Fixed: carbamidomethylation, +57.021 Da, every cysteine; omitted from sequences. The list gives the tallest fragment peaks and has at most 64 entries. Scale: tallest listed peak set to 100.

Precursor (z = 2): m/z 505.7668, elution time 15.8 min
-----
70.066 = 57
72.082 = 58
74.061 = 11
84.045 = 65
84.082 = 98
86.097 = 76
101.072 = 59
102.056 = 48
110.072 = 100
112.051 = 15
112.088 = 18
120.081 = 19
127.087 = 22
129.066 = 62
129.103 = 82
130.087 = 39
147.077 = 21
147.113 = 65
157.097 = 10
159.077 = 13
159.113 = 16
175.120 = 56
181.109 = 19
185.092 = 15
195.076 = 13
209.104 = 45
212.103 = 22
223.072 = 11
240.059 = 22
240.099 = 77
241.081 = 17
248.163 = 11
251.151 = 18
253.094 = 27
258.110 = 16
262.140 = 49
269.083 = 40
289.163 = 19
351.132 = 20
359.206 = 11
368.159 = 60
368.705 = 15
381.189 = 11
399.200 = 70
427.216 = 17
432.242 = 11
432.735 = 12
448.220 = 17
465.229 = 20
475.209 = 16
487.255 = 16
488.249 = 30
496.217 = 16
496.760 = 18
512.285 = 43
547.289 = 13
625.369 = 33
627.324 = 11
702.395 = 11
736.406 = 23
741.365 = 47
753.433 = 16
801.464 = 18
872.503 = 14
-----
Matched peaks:
y1 +K: 147.113
y2 +D: 262.140
y3 +H: 399.200
y4 +L: 512.285
y5 +L: 625.369
y6 +Q: 753.433
b2 +EQ: 258.110
y1-H2O: 129.103
y1-NH3: 130.087
y3-H2O: 381.189
y6-NH3: 736.406
y6-NH3++: 368.705
y7-H2O++: 432.242
y7-NH3++: 432.735
b2-H2O: 240.099
b2-NH3: 241.081
b3-H2O: 368.159
a1: 102.056
precursor-H2O++: 496.760
immonium E-H2O: 84.045
immonium K-NH3: 84.082
immonium L/I: 86.097
immonium Q: 101.072
immonium H: 110.072
Rank 1: EQQLLHDK - 99%
Molecular formula: C43H71N13O15
Monoisotopic mass: 1009.5193 Da
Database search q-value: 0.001
From protein: Arginine/serine-rich protein PNISR (PNISR, Q8TF01)
Precursor neutral mass: 1009.519 Da

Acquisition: The material is from Homo sapiens. Conditions of this sample: time: 1 h; method: label-free. Proteins were digested with trypsin. Acquired with HCD fragmentation.